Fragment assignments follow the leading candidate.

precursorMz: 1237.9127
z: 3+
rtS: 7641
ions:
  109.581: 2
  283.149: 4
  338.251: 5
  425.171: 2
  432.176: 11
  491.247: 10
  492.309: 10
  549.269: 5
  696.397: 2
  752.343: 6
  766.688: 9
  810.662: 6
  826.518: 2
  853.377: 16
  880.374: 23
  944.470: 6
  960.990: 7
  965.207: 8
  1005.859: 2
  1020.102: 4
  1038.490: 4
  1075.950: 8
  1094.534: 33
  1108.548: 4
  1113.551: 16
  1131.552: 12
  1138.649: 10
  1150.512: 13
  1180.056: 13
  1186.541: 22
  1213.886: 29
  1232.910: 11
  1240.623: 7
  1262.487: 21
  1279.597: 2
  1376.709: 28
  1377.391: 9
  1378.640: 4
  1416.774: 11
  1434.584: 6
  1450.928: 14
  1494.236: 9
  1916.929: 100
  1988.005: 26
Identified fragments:
y10: 1108.548
y18: 1916.929
y19 +A: 1988.005
y21 2+ +AE: 1094.534
b7: 880.374
Interpretation: NYNVPYEPDSVVM[Oxidation]AEAPPGVETDLIDVGFTDDVK 0.60

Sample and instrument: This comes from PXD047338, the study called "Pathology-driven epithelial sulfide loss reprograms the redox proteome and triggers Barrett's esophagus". Source species: Homo sapiens. Sample details: material: esophageal biopsy. Protein cleavage by trypsin. The instrument used was timsTOF Pro 2.